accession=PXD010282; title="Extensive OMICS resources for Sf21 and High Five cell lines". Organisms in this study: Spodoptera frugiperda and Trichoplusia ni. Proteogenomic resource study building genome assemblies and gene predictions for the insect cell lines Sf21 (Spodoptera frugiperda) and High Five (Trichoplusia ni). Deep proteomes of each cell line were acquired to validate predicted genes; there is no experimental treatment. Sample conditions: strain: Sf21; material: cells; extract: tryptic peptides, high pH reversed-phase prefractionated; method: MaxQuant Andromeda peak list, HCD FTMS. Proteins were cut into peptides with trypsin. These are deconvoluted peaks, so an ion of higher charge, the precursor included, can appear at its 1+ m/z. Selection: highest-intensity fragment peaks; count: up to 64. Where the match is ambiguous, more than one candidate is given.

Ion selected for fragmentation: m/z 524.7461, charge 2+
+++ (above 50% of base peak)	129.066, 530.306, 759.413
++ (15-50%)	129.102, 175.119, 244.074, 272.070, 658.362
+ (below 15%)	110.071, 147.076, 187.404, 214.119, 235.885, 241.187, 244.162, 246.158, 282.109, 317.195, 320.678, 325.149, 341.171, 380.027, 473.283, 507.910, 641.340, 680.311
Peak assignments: 530.31: y(6); 759.41: y(8); 175.12: y(1); 658.36: y(7); 272.07: b(2)-H2O; 473.28: y(5); 317.20: y(3); 641.34: y(7)-NH3; 214.12: internal GGV; 246.16: y(2)
Candidates: {"EC(+57.02)TQGGVAAR": "99%"}
Formula: C40H69N15O16S; Theoretical neutral mass: 1047.4767 Da; Share of listed intensity explained: 58%; Cleavages seen: 7 of 9; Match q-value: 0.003; Neutral mass: 1047.478 Da